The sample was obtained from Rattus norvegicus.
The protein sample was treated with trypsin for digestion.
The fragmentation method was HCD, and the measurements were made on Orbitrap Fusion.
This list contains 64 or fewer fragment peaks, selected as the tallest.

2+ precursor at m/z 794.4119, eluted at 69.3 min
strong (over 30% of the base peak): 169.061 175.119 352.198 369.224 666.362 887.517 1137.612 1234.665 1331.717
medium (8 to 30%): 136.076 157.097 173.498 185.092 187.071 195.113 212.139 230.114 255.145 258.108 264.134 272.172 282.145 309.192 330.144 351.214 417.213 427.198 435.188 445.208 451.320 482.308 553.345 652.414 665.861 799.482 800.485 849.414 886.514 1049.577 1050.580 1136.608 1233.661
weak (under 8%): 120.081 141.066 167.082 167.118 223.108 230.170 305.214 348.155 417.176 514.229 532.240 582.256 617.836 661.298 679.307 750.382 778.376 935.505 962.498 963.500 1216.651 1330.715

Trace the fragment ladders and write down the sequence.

Since the precursor at m/z 794.4119 has charge 2+, its neutral mass is 1586.809 Da.

y ions read from the C-terminal end; the starting point is water plus a proton (19.018):
y1 175.119: +156.101 = R
y2 272.172: +97.053 = P
y3 369.224: +97.052 = P
y4 482.308: +113.084 = L/I
y5 553.345: +71.037 = A
y6 652.414: +99.069 = V
y7 799.482: +147.068 = F
y8 886.514: +87.032 = S
y9 1049.577: +163.063 = Y
y10 1136.608: +87.031 = S
y11 1233.661: +97.053 = P
y12 1330.715: +97.054 = P
End of the y ladder to MH+: 257.10 = tentatively A + W, or C(+57.02) + P, or E + Q, order unknown

b series, N-terminal residue first, counted from a proton (1.007):
b ion 187.071: +186.064 = tentatively W, or A + D, or E + G, order unknown
b ion 258.108: +71.037 = A

These steps get as far as [gap 186.064]APPSYSFVALPPR, leaving the gaps open. L is written for L/I.

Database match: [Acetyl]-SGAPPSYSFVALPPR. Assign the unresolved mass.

[Acetyl]-SG accounts for the 186.064 gap (calc. 186.064).
Its calculated mass is 1586.809 Da, and the precursor gives 1586.809.

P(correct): 99%
Labelled peaks:
- 120.08: imm(F)
- 136.08: imm(Y)
- 157.10: int(PS-CO)
- 167.08: int(PS-H2O)
- 167.12: int(PP-CO)
- 169.06: b2-H2O
- 175.12: y1
- 185.09: int(PS)
- 187.07: b2
- 195.11: int(PP)
- 230.11: a3
- 255.15: y2-NH3
- 258.11: b3
- 264.13: int(PPS-H2O)
- 272.17: y2
- 282.15: int(PPS)
- 330.14: int(PSY-H2O)
- 348.16: int(PSY)
- 351.21: y3-H2O
- 352.20: y3-NH3
- 369.22: y3
- 435.19: int(PSYS)
- 445.21: int(PPSY)
- 482.31: y4
- 532.24: int(PPSYS)
- 553.35: y5
- 582.26: int(PSYSF)
- 652.41: y6
- 665.86: y12++
- 679.31: int(PPSYSF)
- 799.48: y7
- 886.51: y8
- 1049.58: y9
- 1136.61: y10
- 1233.66: y11
- 1330.72: y12